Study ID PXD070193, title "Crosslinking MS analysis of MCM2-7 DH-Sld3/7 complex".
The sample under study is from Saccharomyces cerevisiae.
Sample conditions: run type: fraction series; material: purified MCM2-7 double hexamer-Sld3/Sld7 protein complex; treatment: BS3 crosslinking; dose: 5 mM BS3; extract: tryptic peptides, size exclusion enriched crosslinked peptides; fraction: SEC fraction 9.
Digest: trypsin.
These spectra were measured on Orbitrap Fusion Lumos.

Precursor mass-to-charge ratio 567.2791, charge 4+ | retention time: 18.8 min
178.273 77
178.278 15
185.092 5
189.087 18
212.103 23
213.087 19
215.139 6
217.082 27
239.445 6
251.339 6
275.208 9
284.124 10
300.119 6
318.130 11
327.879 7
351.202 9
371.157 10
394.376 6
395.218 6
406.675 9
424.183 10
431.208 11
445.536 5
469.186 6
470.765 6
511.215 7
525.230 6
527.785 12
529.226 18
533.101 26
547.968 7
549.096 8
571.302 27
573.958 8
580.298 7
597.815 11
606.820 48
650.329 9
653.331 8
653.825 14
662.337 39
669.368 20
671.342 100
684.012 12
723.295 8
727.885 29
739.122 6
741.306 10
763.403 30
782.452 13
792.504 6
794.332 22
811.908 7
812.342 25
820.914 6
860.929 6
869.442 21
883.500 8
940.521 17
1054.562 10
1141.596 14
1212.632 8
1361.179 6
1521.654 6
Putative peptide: SETPNPDAIEASNGTIQEHKK, 99%
Mods: none; Chemical formula: C94H152N28O37; Explained intensity: 71%; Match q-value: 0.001; From protein: DNA replication regulator SLD3 (SLD3, P53135); Location: 359-379; Termini: one end was not made by the enzyme; Stretches of unproven order: S1-E2, P4-N5, Q17-H19
Explained peaks:
178.273 77 n/a
178.278 15 n/a
185.092 5 PD-CO internal
189.087 18 a2
212.103 23 PN internal
213.087 19 PD internal
215.139 6 TI internal
217.082 27 b2
239.445 6 n/a
251.339 6 n/a
275.208 9 y2
284.124 10 PDA internal
300.119 6 b3-H2O
318.130 11 b3
327.879 7 n/a
351.202 9 n/a
371.157 10 n/a
394.376 6 n/a
395.218 6 n/a
406.675 9 n/a
424.183 10 PNPD internal
431.208 11 n/a
445.536 5 n/a
469.186 6 n/a
470.765 6 y8^2+
511.215 7 b5-H2O
525.230 6 n/a
527.785 12 y9^2+
529.226 18 b5
533.101 26 n/a
547.968 7 n/a
549.096 8 n/a
571.302 27 y10^2+
573.958 8 n/a
580.298 7 n/a
597.815 11 y11-H2O^2+
606.820 48 y11^2+
650.329 9 y18^3+
653.331 8 n/a
653.825 14 n/a
662.337 39 y12-H2O^2+
669.368 20 y5
671.342 100 y12^2+
684.012 12 y19^3+
723.295 8 b7-H2O
727.885 29 y13^2+
739.122 6 n/a
741.306 10 b7
763.403 30 y14^2+
782.452 13 y6
792.504 6 n/a
794.332 22 b8-H2O
811.908 7 y15-H2O^2+
812.342 25 b8
820.914 6 y15^2+
860.929 6 y16-NH3^2+
869.442 21 y16^2+
883.500 8 y7
940.521 17 y8
1054.562 10 y9
1141.596 14 y10
1212.632 8 y11
1361.179 6 n/a
1521.654 6 n/a